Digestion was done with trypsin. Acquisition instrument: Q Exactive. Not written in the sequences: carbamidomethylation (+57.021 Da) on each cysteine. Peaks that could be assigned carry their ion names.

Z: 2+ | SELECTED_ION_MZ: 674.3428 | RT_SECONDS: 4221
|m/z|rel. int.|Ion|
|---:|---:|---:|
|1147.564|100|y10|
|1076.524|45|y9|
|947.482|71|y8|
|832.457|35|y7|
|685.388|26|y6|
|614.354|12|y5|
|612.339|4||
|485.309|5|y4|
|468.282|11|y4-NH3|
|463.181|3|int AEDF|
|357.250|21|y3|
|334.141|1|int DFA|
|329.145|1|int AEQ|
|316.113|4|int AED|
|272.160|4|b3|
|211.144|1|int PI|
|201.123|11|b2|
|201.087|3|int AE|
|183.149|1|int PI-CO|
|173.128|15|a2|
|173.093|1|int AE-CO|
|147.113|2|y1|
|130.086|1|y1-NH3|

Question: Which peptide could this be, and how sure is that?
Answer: SLAEDFAEQPIK (confidence 0.99)

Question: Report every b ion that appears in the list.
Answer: b2 and b3.